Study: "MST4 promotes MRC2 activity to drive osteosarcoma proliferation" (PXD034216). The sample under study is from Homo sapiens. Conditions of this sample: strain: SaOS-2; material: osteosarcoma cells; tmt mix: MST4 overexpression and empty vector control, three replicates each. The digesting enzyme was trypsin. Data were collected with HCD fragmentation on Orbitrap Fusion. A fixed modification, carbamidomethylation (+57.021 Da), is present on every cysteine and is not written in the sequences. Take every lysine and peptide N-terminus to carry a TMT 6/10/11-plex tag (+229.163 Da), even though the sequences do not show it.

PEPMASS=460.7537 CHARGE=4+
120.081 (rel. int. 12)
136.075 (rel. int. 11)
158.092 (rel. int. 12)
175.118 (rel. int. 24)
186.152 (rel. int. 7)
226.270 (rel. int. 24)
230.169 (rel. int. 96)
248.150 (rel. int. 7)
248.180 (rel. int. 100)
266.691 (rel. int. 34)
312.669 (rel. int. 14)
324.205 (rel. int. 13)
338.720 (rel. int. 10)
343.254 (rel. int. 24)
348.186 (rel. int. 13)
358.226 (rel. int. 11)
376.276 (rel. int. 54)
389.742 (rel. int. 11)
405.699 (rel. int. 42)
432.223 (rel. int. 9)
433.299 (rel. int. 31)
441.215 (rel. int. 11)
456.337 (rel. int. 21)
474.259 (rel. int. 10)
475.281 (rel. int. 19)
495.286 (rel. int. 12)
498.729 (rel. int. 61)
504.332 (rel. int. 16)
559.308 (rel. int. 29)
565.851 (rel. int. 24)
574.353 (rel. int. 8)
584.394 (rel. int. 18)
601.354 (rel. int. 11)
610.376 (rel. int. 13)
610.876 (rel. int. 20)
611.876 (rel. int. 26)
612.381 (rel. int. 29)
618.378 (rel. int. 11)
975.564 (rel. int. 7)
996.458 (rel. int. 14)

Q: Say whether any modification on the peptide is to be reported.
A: No, none to report.

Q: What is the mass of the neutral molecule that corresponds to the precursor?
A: 1838.986 Da [(m/z − 1.00728) × 4].

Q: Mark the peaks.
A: y1 at 376.276, y2 at 433.299, y3 at 504.332, y4 at 618.378, b1 at 358.226, b2 at 495.286, b2++ at 248.150, b3++ at 312.669, b4++ at 348.186, b5++ at 405.699, b6++ at 441.215, b7 at 996.458, b7++ at 498.729, y4-NH3 at 601.354, intact tag at 230.169

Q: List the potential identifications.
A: QHEADADLINAGK (0.99)

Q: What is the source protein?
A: Succinyl-CoA:3-ketoacid coenzyme A transferase 1, mitochondrial (OXCT1, P55809), residues 356 to 368.

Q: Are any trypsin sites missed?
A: Missed cleavages: none.

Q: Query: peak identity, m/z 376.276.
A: Assignment for m/z 376.276: y1, i.e. the last residue (K), charge 1+.

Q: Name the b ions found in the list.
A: b1, b2, b3, b4, b5, b6 and b7.